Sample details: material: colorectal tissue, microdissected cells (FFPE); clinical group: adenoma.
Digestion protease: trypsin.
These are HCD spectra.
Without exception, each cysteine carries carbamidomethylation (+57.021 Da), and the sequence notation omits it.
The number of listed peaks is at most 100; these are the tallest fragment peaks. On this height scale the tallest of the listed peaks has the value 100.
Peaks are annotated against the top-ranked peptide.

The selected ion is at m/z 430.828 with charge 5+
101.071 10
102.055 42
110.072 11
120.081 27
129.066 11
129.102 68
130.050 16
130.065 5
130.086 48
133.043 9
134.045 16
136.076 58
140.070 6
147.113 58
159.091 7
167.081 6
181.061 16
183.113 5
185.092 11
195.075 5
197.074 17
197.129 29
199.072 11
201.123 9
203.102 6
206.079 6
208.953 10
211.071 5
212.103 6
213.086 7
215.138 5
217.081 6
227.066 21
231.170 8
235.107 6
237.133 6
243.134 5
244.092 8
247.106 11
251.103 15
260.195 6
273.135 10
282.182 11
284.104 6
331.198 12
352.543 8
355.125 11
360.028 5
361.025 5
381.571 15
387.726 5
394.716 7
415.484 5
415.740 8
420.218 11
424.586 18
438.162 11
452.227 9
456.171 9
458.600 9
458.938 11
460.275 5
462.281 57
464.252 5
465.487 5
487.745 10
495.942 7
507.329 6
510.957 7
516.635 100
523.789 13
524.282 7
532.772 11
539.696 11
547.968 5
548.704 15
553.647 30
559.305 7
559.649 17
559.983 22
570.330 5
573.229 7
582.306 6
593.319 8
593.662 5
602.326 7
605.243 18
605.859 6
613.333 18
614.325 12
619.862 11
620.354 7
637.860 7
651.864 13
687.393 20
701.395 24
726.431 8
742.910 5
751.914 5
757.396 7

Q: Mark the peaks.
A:
  147.11 y1
  507.33 y8 2+
  381.57 y9 3+
  424.59 y10 3+
  462.28 y11 3+
  516.64 y12 3+
  559.65 y13 3+
  129.10 y1-H2O
  130.09 y1-NH3
  227.07 b2-H2O
  355.13 b3-H2O
  456.17 b4-H2O
  102.06 a1
  217.08 a2
  101.07 immonium Q
  136.08 immonium Y
  559.98 y13 3+ 13C

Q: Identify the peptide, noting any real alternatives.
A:
* EDQTEYLEEQRIKEIVK | 90%